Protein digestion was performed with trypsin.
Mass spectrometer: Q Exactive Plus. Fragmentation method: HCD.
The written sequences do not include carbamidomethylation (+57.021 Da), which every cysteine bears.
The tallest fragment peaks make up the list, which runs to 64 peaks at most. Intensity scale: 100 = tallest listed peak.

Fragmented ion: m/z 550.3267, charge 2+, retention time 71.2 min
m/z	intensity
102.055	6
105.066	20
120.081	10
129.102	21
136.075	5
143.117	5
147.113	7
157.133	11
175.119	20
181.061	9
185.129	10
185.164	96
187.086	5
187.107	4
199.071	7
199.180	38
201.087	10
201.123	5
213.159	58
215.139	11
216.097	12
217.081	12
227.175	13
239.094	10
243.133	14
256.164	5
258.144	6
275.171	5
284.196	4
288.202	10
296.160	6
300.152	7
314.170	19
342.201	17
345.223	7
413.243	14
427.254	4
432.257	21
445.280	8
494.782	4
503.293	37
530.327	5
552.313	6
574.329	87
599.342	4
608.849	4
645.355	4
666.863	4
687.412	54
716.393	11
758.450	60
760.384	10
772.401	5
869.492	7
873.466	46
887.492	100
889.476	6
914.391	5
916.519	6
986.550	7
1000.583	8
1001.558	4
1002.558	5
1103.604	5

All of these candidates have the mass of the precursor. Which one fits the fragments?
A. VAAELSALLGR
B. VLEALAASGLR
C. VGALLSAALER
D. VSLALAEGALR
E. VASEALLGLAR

Answer: B

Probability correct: 0.99
Peak assignments: 175.119 [y1 +R], 288.202 [y2 +L], 345.223 [y3 +G], 432.257 [y4 +S], 503.293 [y5 +A], 574.329 [y6 +A], 687.412 [y7 +L], 758.450 [y8 +A], 887.492 [y9 +E], 1000.583 [y10 +L], 213.159 [b2 +VL], 342.201 [b3 +E], 413.243 [b4 +A], 185.164 [a2], 157.133 [internal AL-CO], 185.129 [internal AL], 201.087 [internal EA], 215.139 [internal LE-CO], 243.133 [internal LE], 256.164 [internal ALA], 258.144 [internal SGL], 296.160 [internal LEA-H2O], 314.170 [internal LEA], 427.254 [internal LEAL], 102.055 [imm(E)]
Likely also present: SQSEITLKDDLELR (3+, m/z 549.62): 216.097 [b2], 530.327 [y4], 645.355 [y5], 760.384 [y6], 1001.558 [y8]